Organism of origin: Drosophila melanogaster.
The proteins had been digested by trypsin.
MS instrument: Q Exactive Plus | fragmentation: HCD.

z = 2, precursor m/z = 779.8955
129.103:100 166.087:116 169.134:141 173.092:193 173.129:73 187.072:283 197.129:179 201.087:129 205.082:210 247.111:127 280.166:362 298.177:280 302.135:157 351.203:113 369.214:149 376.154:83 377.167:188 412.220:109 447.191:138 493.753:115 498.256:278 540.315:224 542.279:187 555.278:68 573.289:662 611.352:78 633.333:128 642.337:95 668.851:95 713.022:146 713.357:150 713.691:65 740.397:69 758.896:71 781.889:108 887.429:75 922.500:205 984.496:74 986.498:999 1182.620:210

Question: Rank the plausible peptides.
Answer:
#1 VM[Oxidation]EAKPSAGVPVTAEG, confident, 99%

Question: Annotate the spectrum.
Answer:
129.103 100 ?
166.087 116 ?
169.134 141 int(VP-CO)
173.092 193 int(TA)
173.129 73 ?
187.072 283 y2-H2O
197.129 179 int(VP)
201.087 129 int(EA)
205.082 210 y2
247.111 127 b2
280.166 362 int(PVT-H2O)
298.177 280 int(PVT)
302.135 157 int(TAE)
351.203 113 ?
369.214 149 int(PVTA)
376.154 83 b3
377.167 188 y4
412.220 109 int(PSAGV)
447.191 138 b4
493.753 115 b10^2+
498.256 278 int(PVTAE)
540.315 224 ?
542.279 187 b11^2+
555.278 68 y6-H2O
573.289 662 y6
611.352 78 ?
633.333 128 b13-H2O^2+
642.337 95 b13^2+
668.851 95 b14-H2O^2+
713.022 146 ?
713.357 150 ?
713.691 65 ?
740.397 69 ?
758.896 71 ?
781.889 108 ?
887.429 75 b9
922.500 205 b10-CH4SO
984.496 74 y11
986.498 999 b10
1182.620 210 b12

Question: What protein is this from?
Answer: Conserved oligomeric Golgi complex subunit 8 (Cog8, Q9VKH0), residues 555 to 570.

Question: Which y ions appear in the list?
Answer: y2, y4, y6 and y11.

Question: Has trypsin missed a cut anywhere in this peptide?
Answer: None were missed.

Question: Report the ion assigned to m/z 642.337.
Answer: The ion b13^2+ gives the peak at m/z 642.337; it corresponds to the first 13 residues (VMEAKPSAGVPVT), charge 2+.